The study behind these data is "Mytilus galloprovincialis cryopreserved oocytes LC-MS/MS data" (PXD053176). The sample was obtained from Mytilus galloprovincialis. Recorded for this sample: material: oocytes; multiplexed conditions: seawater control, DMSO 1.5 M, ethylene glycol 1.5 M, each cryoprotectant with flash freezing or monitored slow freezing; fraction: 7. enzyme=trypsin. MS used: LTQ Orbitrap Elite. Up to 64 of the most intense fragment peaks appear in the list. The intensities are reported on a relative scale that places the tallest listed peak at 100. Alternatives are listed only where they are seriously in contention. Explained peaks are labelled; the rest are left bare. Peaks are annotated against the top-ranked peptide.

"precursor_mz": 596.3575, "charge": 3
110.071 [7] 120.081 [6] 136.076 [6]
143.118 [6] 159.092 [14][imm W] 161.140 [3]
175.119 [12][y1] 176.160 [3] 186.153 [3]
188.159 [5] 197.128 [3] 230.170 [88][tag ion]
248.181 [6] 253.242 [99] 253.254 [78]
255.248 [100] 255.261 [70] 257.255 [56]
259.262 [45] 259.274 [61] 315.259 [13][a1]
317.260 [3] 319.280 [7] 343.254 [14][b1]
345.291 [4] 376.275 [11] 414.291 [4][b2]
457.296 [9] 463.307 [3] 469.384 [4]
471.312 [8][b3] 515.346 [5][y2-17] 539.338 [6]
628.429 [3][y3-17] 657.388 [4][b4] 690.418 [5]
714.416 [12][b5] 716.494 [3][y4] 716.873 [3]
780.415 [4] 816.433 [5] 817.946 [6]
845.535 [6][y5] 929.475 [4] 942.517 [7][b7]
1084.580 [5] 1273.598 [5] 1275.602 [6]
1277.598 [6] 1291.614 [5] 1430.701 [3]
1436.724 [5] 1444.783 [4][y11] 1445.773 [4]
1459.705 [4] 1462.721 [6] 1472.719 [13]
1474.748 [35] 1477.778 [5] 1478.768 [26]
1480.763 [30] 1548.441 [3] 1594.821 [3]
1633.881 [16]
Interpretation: [+229.1629]-IAGWGLDEALK[+229.1629]R
Estimated confidence: probable, 90%
Lower-ranked matches: -
Modified residues: a TMT 6/10/11-plex tag on the N-terminus and a TMT 6/10/11-plex tag on K11; Monoisotopic mass: 1786.0507 Da; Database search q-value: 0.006; Precursor neutral mass: 1786.051 Da